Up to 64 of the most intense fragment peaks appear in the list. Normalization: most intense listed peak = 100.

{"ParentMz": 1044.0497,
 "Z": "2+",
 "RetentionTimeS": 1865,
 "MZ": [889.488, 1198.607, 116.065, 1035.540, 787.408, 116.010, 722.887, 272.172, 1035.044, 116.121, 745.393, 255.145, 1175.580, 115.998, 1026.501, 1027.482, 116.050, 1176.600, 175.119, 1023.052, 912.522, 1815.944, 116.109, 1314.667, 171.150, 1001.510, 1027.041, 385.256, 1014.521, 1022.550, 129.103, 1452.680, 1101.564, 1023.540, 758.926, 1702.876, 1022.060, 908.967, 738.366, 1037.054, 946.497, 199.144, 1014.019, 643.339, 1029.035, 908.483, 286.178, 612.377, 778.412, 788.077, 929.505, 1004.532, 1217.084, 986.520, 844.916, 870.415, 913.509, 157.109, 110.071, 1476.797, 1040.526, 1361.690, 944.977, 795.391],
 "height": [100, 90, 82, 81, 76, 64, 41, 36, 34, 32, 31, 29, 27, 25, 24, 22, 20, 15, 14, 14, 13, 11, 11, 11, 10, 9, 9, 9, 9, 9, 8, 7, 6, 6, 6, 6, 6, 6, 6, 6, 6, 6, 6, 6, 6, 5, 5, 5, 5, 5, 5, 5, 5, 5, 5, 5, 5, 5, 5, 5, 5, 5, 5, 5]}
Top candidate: VVSLDEIRGNDYNLNIPR 99%
Modifications: none | Formula: C90H147N27O30 | Monoisotopic mass: 2086.0807 Da | Mass error: +2.0 ppm | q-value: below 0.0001 | Protein match: site-specific DNA-methyltransferase (adenine-specific) (Amuc_1915, B2UNL2) | Species: Akkermansia muciniphila
What each peak is: 175.119 [y1 +R], 272.172 [y2 +P], 385.256 [y3 +I], 612.377 [y5 +LN], 889.488 [y7 +YN], 1004.532 [y8 +D], 1175.580 [y10 +GN], 722.887 [y12^2 +IR], 787.408 [y13^2 +E], 844.916 [y14^2 +D], 944.977 [y16^2 +SL], 199.144 [b2 +VV], 286.178 [b3 +S], 643.339 [b6 +LDE], 912.522 [b8 +IR], 1198.607 [b11 +GND], 1361.690 [b12 +Y], 738.366 [b13^2 +N], 1815.944 [b16 +LNI], 908.483 [b16^2], 157.109 [y1-H2O], 255.145 [y2-NH3], 986.520 [y8-H2O], 1314.667 [y11-NH3], 778.412 [y13-H2O^2], 171.150 [a2], 1035.044 [p-H2O^2], 1035.540 [p-NH3^2]

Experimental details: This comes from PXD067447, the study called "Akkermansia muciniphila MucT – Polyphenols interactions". Biological source: Akkermansia muciniphila ATCC BAA-835. The sample: strain: MucT (ATCC BAA-835); material: cells; medium: basal medium; treatment: vehicle control; time: 12 h. Digestion enzyme: trypsin. MS instrument: Orbitrap Exploris 480 | fragmentation: HCD.